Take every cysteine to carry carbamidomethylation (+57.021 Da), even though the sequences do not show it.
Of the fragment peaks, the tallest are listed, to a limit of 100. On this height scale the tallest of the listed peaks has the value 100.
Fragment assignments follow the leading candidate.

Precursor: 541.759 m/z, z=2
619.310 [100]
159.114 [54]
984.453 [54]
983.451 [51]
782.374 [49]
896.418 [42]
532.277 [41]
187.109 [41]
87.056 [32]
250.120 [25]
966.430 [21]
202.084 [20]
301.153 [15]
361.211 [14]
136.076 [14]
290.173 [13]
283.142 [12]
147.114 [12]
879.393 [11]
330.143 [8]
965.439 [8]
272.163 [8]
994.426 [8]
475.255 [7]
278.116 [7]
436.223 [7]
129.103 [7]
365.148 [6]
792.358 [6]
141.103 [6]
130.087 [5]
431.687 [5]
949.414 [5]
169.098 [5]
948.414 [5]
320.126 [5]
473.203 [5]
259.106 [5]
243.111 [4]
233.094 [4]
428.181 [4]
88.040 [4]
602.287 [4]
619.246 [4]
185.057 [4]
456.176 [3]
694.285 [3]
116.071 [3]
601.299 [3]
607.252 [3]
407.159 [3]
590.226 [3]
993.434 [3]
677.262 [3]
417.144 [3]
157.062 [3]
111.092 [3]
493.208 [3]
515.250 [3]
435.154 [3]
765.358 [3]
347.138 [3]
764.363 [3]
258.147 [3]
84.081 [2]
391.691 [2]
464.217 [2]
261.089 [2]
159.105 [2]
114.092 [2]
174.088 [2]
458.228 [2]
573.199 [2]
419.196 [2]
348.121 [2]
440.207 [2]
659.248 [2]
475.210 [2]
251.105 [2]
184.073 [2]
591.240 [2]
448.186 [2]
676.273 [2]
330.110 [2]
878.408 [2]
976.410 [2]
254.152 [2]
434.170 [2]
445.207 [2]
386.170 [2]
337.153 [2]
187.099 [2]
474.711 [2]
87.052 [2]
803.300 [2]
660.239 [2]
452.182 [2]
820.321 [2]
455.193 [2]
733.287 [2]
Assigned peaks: Imm-K-NH3 = 84.08 | Imm-N = 87.06 | y1-H2O = 129.10 | y1-NH3 = 130.09 | Imm-Y = 136.08 | y1 = 147.11 | a2 = 159.11 | b2-H2O = 169.10 | int(SN-CO) = 174.09 | int(SN-H2O) = 184.07 | b2 = 187.11 | int(SN) = 202.08 | int(YS-H2O) = 233.09 | int(GNA) = 243.11 | int(NY-CO) = 250.12 | int(YS) = 251.11 | int(SGN) = 259.11 | y2-H2O = 272.16 | int(NY) = 278.12 | b3-H2O = 283.14 | y2 = 290.17 | b3 = 301.15 | int(SGNA) = 330.14 | int(SNY-H2O) = 347.14 | y3 = 361.21 | int(SNY) = 365.15 | int(GNAE(me)) = 386.17 | y7^2+ = 391.69 | a4 = 436.22 | int(SNYS) = 452.18 | y4-NH3 = 458.23 | b4 = 464.22 | y4 = 475.26 | y5-NH3 = 515.25 | y5 = 532.28 | b6-NH3 = 591.24 | y6-H2O = 601.30 | y6-NH3 = 602.29 | y6 = 619.31 | y7-H2O = 764.36 | y7 = 782.37 | y8-H2O = 878.41 | y8-NH3 = 879.39 | y8 = 896.42 | y9-H2O = 965.44 | y9-NH3 = 966.43 | y9 = 983.45 | y9 M+1 = 984.45
Best candidate: VSNYSGNAE(me)K
Chance of being right: 0.90
Mods: methylation on E9 | Monoisotopic mass: 1081.5040 Da | Share of listed intensity explained: 83% | Cleavages seen: 9 of 9 | Measured neutral mass: 1081.503 Da | Order not shown by the fragments: none

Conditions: Species of origin: Prevotella intermedia ATCC 25611 = DSM 20706. Recorded for this sample: strain: ATCC 25611. Proteolysis was carried out with trypsin. The mass spectrometer used for acquisition was Orbitrap Fusion Lumos.